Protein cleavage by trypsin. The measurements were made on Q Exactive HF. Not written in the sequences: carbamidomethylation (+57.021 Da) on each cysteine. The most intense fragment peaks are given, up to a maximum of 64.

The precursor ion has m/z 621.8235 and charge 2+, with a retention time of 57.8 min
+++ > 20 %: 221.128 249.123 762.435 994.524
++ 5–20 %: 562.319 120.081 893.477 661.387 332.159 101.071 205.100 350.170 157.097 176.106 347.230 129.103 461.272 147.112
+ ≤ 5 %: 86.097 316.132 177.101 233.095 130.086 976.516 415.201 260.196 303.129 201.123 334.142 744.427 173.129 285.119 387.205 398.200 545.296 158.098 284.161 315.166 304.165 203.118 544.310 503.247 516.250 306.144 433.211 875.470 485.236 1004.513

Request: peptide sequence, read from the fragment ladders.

The 2+ precursor at m/z 621.8235 corresponds to a neutral mass of 1241.632 Da.

y ions read from the C-terminal end; the starting point is water plus a proton (19.018):
y1 147.112: +128.094 = K
y2 260.196: +113.084 = L/I
y3 347.230: +87.034 = S
y4 461.272: +114.042 = N
y5 562.319: +101.047 = T
y6 661.387: +99.068 = V
y7 762.435: +101.048 = T
y8 893.477: +131.042 = M
y9 994.524: +101.047 = T
End of the y ladder to MH+: 248.12 = possibly F + T

Starting from a proton (1.007), the b series reads from the N-terminus:
b2 249.123: +248.116 = possibly F + T
b3 350.170: +101.047 = T

Putting the steps together: {248.116}TMTVTNSLK. This is not a full sequence. Read L as L or I.

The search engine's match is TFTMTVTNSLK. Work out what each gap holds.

248.116: TF, 248.116 by calculation
Its calculated mass is 1241.633 Da, and the precursor gives 1241.632.

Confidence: 99%
Annotated peaks: immonium L/I (86.10); immonium F (120.08); y(1)-H2O (129.10); y(1)-NH3 (130.09); y(1) (147.11); TV-CO internal (173.13); TV internal (201.12); TM-CO internal (205.10); a(2) (221.13); TM internal (233.10); b(2) (249.12); y(2) (260.20); TNS-H2O internal (285.12); TNS internal (303.13); VTN internal (315.17); TMT-H2O internal (316.13); b(3)-H2O (332.16); TMT internal (334.14); y(3) (347.23); b(3) (350.17); TMTV internal (433.21); y(4) (461.27); y(5)-H2O (544.31); y(5)-NH3 (545.30); y(5) (562.32); y(6) (661.39); y(7)-H2O (744.43); y(7) (762.44); y(8)-H2O (875.47); y(8) (893.48); y(9)-H2O (976.52); y(9) (994.52)